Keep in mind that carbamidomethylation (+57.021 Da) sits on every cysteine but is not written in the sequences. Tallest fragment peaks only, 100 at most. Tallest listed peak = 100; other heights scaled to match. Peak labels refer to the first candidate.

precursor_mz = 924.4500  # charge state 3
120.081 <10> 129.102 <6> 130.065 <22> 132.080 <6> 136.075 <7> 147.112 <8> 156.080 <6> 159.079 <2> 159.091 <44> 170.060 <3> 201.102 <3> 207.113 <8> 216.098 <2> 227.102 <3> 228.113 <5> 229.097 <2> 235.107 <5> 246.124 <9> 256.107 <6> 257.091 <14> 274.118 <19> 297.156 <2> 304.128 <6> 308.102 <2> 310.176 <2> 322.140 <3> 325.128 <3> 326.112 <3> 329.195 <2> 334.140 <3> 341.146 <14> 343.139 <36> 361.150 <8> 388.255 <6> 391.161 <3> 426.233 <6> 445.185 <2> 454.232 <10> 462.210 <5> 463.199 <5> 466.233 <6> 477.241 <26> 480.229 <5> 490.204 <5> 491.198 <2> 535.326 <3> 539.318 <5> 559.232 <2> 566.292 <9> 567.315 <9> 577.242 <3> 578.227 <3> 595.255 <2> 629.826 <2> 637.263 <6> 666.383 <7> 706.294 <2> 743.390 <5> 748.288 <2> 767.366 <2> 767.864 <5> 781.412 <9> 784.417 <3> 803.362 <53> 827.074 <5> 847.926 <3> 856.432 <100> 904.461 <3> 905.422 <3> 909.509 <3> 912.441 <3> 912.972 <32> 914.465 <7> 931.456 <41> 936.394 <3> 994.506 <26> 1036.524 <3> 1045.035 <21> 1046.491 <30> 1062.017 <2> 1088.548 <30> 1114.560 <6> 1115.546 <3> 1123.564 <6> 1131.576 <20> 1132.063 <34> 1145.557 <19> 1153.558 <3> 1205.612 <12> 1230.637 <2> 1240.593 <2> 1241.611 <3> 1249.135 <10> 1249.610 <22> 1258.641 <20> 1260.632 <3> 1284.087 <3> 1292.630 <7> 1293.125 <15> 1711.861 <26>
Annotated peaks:
imm. F 120.081
imm. Y 136.075
imm. W 159.091
int SF-CO 207.113
int QS 216.098
int PE 227.102
int SF 235.107
a2 246.124
b2-H2O 256.107
b2 274.118
int SSF-H2O 304.128
int SSF 322.140
int PEN 341.146
b3-H2O 343.139
b3 361.150
int LPEN 454.232
y8++ 466.233
y4 477.241
b4-H2O 490.204
int PENIL 567.315
b5-H2O 577.242
b5 595.255
y11++ 629.826
int PENILV 666.383
y13++ 743.390
y7 803.362
y15-NH3++ 847.926
y15++ 856.432
y16-NH3++ 904.461
y16++ 912.972
y8 931.456
y17++ 994.506
y18-NH3++ 1036.524
y18++ 1045.035
y9 1046.491
y19++ 1088.548
y20-NH3++ 1123.564
y20++ 1132.063
y10 1145.557
y21++ 1205.612
y22-NH3++ 1240.593
y11-NH3 1241.611
y11 1258.641
y23++ 1292.630
y23++ isotope 1293.125
y15 1711.861
Interpretation: WSSFSSTYLPENILVDKPNDQSSR via the M+1 peak, probability 90%
Mods: none
Chemical formula: C122H184N32O42

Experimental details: Sample from Homo sapiens. Enzyme used for proteolysis: trypsin. The data were collected using HCD fragmentation.